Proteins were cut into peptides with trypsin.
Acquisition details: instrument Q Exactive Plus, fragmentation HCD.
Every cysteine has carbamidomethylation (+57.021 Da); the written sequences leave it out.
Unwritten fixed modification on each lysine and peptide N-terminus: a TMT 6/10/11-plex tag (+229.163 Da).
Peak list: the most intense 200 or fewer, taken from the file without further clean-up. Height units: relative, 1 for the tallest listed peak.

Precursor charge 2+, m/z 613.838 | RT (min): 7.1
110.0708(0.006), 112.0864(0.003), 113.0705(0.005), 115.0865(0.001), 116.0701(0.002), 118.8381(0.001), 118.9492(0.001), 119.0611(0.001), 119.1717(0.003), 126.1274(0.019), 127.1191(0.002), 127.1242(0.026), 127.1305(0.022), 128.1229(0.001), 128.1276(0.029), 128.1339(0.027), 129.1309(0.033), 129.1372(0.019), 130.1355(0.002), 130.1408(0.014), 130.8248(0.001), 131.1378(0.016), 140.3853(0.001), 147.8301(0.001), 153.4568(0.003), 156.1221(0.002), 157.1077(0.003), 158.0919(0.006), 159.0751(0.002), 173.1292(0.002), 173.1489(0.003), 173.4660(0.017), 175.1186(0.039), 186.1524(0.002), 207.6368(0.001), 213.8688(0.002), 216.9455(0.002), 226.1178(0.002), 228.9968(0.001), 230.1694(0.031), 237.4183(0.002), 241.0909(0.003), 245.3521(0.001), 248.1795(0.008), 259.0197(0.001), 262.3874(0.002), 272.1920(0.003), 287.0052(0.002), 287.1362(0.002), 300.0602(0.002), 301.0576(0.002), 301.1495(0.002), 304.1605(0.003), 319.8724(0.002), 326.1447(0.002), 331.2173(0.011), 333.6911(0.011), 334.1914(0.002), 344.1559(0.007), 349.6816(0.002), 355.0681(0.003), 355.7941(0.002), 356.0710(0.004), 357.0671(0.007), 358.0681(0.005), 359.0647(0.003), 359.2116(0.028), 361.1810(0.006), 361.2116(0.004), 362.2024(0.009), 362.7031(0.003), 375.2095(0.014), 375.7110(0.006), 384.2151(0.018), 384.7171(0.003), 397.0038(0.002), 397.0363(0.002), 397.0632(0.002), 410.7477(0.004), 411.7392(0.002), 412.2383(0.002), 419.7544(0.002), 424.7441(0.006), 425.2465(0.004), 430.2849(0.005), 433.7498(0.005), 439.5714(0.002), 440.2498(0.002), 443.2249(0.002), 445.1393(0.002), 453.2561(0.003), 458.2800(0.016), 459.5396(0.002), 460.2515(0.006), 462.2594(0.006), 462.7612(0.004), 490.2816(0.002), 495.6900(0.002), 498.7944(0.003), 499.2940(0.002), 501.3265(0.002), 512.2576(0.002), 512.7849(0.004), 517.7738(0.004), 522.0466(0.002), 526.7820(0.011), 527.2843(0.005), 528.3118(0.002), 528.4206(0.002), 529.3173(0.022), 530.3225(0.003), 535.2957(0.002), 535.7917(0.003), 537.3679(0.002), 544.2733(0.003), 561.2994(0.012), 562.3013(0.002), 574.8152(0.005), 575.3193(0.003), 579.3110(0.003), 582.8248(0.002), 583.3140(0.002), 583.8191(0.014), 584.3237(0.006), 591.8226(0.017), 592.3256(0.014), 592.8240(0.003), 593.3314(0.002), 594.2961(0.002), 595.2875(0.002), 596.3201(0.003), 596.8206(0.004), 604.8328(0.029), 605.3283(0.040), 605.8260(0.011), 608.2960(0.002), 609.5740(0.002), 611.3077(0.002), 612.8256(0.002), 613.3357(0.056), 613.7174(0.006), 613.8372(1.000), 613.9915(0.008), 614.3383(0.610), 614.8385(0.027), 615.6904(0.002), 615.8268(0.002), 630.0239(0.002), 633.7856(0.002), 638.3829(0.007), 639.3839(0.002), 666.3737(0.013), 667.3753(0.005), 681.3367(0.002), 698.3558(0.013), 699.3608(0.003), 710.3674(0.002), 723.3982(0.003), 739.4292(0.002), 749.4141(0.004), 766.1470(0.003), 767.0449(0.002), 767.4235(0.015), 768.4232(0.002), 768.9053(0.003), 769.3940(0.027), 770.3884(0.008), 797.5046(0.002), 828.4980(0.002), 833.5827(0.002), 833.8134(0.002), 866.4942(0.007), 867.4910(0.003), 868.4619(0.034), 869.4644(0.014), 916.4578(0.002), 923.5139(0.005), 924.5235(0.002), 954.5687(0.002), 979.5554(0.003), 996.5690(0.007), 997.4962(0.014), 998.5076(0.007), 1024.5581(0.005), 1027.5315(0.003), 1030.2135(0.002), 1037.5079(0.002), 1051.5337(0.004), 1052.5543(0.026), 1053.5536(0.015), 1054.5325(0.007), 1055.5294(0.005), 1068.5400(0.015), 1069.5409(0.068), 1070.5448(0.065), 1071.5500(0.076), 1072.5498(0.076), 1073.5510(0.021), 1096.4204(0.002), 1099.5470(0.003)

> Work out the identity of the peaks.
175.1186 -> y1 +R, 304.1605 -> y2 +E, 361.1810 -> y3 +G, 460.2515 -> y4 +V, 561.2994 -> y5 +T, 698.3558 -> y6 +H, 349.6816 -> y6++, 769.3940 -> y7 +A, 868.4619 -> y8 +V, 359.2116 -> b1 +E, 458.2800 -> b2 +V, 529.3173 -> b3 +A, 666.3737 -> b4 +H, 333.6911 -> b4++, 767.4235 -> b5 +T, 384.2151 -> b5++, 866.4942 -> b6 +V, 433.7498 -> b6++, 923.5139 -> b7 +G, 462.2594 -> b7++, 1052.5543 -> b8 +E, 526.7820 -> b8++, 157.1077 -> y1-H2O, 158.0919 -> y1-NH3, 287.1362 -> y2-NH3, 344.1559 -> y3-NH3, 443.2249 -> y4-NH3, 544.2733 -> y5-NH3, 681.3367 -> y6-NH3, 749.4141 -> b5-H2O, 375.2095 -> b5-H2O++, 424.7441 -> b6-H2O++, 453.2561 -> b7-H2O++, 517.7738 -> b8-H2O++, 331.2173 -> a1, 430.2849 -> a2, 501.3265 -> a3, 638.3829 -> a4, 739.4292 -> a5, 1024.5581 -> a8, 604.8328 -> p-H2O++, 605.3283 -> p-NH3++, 613.8372 -> p++, 110.0708 -> imm(H), 112.0864 -> imm(R-NH3), 230.1694 -> whole tag, 126.1274 -> reporter ion, 127.1191 -> reporter ion, 127.1242 -> reporter ion, 127.1305 -> reporter ion, 128.1229 -> reporter ion, 128.1276 -> reporter ion, 128.1339 -> reporter ion, 129.1309 -> reporter ion, 129.1372 -> reporter ion, 130.1355 -> reporter ion, 130.1408 -> reporter ion, 131.1378 -> reporter ion, 334.1914 -> b4++ isotope, 375.7110 -> b5-H2O++ isotope, 384.7171 -> b5++ isotope, 425.2465 -> b6-H2O++ isotope, 462.7612 -> b7++ isotope, 527.2843 -> b8++ isotope, 530.3225 -> b3 isotope, 562.3013 -> y5 isotope, 605.8260 -> p-NH3++ isotope, 614.3383 -> p++ isotope, 614.8385 -> p++ 2nd isotope, 639.3839 -> a4 isotope, 667.3753 -> b4 isotope, 699.3608 -> y6 isotope, 768.4232 -> b5 isotope, 867.4910 -> b6 isotope, 869.4644 -> y8 isotope, 924.5235 -> b7 isotope, 1053.5536 -> b8 isotope

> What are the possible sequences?
* EVAHTVGER, probability 0.99

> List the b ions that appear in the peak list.
b1, b2, b3, b4, b5, b6, b7 and b8.

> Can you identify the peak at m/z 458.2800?
Assignment for m/z 458.2800: b2, i.e. the first 2 residues (EV), charge 1+.

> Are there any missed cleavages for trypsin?
No missed sites.